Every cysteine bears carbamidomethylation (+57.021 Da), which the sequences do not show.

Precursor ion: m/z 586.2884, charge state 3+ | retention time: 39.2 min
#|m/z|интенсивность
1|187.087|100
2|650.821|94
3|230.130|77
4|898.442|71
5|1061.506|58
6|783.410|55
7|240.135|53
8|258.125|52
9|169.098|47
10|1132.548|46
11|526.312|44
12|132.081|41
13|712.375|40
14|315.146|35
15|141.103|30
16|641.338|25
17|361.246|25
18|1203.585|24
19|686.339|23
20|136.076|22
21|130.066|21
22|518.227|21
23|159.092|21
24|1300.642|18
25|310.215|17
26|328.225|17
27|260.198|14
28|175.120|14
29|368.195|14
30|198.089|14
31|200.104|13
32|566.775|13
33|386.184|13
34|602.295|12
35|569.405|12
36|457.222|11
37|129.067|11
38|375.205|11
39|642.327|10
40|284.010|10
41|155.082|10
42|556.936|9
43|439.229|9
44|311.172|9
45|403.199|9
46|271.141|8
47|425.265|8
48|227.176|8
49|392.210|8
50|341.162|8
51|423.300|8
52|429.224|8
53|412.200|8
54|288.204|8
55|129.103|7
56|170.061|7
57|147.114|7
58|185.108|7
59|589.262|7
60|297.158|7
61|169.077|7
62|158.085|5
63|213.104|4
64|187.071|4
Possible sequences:
  AWGAAPAAYDAADTHLR, 99%
Chemical formula: C78H113N23O24; Share of listed intensity explained: 71%; Bonds covered: 15 of 16; Source protein: Guanidinoacetate N-methyltransferase (GAMT, Q14353); Location: 19-35; Taxon: Homo sapiens
Fragment assignments:
y12++	650.821
a2	230.130
y8	898.442
y9	1061.506
y7	783.410
internal AAP	240.135
b2	258.125
internal AP	169.098
y10	1132.548
y4	526.312
y6	712.375
b3	315.146
internal AP-CO	141.103
y5	641.338
y11	1203.585
y13++	686.339
imm. Y	136.076
internal PAAYD	518.227
imm. W	159.092
y12	1300.642
y1	175.120
internal GAA	200.104
y10++	566.775
b4	386.184
y11++	602.295
b5	457.222
internal GA	129.067
internal AAPA	311.172
internal PAAY	403.199
y3	425.265
y7++	392.210
a5	429.224
y2	288.204
internal PAAYDA	589.262
internal GAAP	297.158
internal DA	187.071

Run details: The sample was prepared from Homo sapiens. Fragmentation used: HCD.